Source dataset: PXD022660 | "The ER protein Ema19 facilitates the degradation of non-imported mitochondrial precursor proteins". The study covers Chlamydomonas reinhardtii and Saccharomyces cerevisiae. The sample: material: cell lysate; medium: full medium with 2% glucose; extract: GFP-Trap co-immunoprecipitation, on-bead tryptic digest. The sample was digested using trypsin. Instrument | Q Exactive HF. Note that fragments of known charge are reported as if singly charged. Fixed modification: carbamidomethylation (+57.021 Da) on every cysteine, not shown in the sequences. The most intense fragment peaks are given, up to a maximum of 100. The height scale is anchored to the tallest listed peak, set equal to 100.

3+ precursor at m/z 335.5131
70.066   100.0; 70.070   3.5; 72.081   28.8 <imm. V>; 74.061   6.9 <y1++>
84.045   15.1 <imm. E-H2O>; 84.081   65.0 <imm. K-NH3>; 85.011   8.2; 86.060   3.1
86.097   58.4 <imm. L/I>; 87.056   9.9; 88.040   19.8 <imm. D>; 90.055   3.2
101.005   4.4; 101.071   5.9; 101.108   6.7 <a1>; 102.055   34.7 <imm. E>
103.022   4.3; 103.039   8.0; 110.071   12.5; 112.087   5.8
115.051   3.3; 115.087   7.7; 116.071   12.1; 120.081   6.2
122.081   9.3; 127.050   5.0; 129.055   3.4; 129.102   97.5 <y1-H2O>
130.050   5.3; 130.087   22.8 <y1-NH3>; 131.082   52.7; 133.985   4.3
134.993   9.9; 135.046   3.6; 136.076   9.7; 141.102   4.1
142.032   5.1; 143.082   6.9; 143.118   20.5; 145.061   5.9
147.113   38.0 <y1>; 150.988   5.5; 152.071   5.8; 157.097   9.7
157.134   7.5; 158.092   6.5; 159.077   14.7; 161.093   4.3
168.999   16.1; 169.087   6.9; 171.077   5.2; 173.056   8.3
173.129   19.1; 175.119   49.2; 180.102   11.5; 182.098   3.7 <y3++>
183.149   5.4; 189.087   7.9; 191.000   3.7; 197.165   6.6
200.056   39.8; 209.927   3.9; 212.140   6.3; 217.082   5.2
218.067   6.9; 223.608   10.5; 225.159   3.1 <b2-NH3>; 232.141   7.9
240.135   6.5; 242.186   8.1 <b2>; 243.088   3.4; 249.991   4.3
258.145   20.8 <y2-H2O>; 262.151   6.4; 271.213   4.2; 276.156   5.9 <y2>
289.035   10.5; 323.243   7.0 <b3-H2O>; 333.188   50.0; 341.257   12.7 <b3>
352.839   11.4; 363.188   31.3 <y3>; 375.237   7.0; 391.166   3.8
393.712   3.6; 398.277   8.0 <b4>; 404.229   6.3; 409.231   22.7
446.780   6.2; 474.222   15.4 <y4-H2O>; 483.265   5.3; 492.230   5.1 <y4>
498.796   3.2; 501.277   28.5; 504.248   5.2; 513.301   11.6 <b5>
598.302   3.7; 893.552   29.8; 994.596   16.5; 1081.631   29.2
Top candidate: KLVGDESEK
Probability: 99%
Calculated monoisotopic mass: 1003.5186 Da; Precursor mass error: -1.1 ppm; Explained intensity: 37%; Bond coverage: 7 of 8; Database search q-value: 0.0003; Observed mass: 1003.517 Da